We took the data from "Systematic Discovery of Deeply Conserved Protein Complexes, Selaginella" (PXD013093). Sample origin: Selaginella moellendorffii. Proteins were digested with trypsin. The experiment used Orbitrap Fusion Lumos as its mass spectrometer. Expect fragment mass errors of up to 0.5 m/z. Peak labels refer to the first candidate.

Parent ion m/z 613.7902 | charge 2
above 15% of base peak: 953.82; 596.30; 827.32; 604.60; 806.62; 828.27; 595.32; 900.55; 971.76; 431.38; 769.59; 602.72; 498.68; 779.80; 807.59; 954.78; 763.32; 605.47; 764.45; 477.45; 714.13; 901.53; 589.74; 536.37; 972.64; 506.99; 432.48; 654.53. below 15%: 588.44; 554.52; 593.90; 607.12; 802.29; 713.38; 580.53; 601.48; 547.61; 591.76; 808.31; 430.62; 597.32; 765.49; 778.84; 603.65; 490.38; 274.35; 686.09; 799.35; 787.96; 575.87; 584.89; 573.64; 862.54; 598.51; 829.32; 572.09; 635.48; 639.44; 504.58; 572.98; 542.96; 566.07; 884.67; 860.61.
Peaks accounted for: 654.53 [y_6] | 769.59 [y_7] | 900.55 [y_8] | 971.76 [y_9] | 573.64 [b_6] | 274.35 [y_3-NH3] | 490.38 [y_5-NH3] | 604.60 [prec-H2O 2+] | 901.53 [y_8 13C] | 972.64 [y_9 13C]
Top candidate: VGVAMDFSEGSK (firm, 99%)
Chemical formula: C52H83N13O19S
Precursor mass error: +0.8 ppm
Bonds covered: 4 of 11
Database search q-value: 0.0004